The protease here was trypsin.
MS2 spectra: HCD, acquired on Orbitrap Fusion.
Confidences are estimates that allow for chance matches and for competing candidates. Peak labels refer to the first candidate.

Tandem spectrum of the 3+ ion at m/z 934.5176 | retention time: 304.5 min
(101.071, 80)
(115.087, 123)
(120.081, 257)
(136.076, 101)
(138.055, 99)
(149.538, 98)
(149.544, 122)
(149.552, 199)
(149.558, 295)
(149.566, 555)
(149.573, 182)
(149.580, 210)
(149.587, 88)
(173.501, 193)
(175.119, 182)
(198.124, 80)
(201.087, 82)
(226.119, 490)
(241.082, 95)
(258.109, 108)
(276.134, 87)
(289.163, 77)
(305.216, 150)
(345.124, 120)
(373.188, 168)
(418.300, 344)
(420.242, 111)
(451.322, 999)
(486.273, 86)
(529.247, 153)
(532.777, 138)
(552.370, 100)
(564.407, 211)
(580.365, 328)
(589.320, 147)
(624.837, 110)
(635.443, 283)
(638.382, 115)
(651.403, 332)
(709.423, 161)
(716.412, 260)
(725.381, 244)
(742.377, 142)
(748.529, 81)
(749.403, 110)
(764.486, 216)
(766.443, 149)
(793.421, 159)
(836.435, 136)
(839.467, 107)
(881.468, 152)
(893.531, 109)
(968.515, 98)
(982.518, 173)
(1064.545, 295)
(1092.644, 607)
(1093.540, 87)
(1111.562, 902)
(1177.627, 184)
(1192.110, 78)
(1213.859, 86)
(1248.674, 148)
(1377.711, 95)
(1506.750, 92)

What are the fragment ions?
451.322 (y1 +K[+304.2071]), 564.407 (y2 +I), 635.443 (y3 +A), 748.529 (y4 +I), 1092.644 (y7 +PSC[+57.0215]), 418.300 (b1 +[+304.2071]-L), 638.382 (b3 +GY), 709.423 (b4 +A), 766.443 (b5 +G), 881.468 (b6 +N[+0.9840]), 982.518 (b7 +T), 1111.562 (b8 +E), 651.403 (y9-NH3 2+), 345.124 (int PSC[+57.0215]), 373.188 (int PQF), 486.273 (int PQFI), 529.247 (int PSC[+57.0215]IA), 101.071 (imm. Q), 120.081 (imm. F), 136.076 (imm. Y), 305.216 (intact tag)

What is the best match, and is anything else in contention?
[+304.2071]-LGYAGN[+0.9840]TEPQFIIPSC[+57.0215]IAIK[+304.2071]
P(correct): 0.99

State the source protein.
Actin-related protein 3 (Actr3, Q99JY9), residues 19 to 38.

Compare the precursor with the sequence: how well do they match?
Calc. m/z 934.5183, error -0.7 ppm.

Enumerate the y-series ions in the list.
y1, y2, y3, y4 and y7.